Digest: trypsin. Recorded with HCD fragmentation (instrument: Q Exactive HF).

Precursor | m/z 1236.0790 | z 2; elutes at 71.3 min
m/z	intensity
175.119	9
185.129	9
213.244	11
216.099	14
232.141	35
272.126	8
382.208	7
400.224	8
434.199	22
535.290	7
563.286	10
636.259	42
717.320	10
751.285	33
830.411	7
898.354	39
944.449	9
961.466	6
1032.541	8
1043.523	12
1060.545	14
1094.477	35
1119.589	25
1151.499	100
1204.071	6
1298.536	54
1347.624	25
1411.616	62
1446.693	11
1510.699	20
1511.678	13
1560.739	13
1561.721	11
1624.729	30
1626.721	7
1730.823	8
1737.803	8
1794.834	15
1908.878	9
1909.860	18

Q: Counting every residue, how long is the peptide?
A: The peptide has 23 residues.

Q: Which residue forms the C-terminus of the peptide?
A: It is arginine (R).

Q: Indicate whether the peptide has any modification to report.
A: Yes, it bears oxidation on M12.

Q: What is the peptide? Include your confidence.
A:
* LASQYNGLNVLM[Oxidation]GPVFDSDSDGR	99%

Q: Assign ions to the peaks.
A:
175.119 → y1
185.129 → b2
216.099 → internal SQ
232.141 → y2
382.208 → b4-H2O
400.224 → b4
434.199 → y4
535.290 → a5
563.286 → b5
636.259 → y6
717.320 → b7-NH3
751.285 → y7
830.411 → b8-NH3
898.354 → y8
944.449 → b9-NH3
961.466 → b9
1043.523 → b10-NH3
1060.545 → b10
1094.477 → y10
1151.499 → y11
1298.536 → y12
1347.624 → y13-CH4SO
1411.616 → y13
1446.693 → y14-CH4SO
1510.699 → y14
1560.739 → y15-CH4SO
1624.729 → y15
1737.803 → y16
1794.834 → y17
1908.878 → y18

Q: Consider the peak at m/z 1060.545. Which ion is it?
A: m/z 1060.545: b10, the first 10 residues (LASQYNGLNV), charge 1+.

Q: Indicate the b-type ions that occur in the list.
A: b2, b4, b5, b9 and b10.

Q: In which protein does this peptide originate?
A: Venom phosphodiesterase CdcPDE (LOC100536156, A0AC58HZM9), residues 722 to 744.

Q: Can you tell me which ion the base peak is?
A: Peak at m/z 1151.499, assigned y11: the last 11 residues (GPVFDSDSDGR), charge 1+.